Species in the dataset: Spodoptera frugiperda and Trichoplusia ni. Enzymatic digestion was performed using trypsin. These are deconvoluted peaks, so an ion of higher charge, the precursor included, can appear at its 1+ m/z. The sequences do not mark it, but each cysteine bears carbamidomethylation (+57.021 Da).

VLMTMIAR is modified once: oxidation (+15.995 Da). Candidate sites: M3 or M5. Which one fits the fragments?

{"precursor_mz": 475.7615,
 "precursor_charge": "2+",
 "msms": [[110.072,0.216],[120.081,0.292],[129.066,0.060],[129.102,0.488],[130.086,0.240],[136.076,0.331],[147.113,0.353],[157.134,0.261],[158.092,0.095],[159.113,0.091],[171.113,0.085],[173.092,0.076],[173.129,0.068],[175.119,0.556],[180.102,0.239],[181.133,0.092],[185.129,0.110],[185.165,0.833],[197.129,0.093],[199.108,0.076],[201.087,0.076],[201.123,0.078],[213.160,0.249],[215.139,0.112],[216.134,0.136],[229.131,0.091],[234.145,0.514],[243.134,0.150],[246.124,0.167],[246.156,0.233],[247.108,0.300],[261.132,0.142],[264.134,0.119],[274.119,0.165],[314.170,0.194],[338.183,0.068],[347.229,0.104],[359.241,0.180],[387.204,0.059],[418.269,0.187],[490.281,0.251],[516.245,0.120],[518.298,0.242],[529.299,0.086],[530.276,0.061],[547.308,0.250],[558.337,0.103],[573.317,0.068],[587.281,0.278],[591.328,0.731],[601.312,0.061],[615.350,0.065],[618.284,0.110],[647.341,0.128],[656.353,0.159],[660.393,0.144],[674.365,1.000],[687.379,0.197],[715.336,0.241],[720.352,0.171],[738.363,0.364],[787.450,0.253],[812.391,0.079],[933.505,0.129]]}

So it is M3: VLM(ox)TMIAR. Supporting ion data: y4 at 490.281 and y5 at 591.328. Fit: M3, not M5.

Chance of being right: 99%
Fragment ions: 175.119 -> y1, 246.156 -> y2, 359.241 -> y3, 490.281 -> y4, 591.328 -> y5, 738.363 -> y6, 213.160 -> b2, 158.092 -> y1-NH3, 229.131 -> y2-NH3, 573.317 -> y5-H2O, 674.365 -> y6-CH4SO, 720.352 -> y6-H2O, 787.450 -> y7-CH4SO, 185.165 -> a2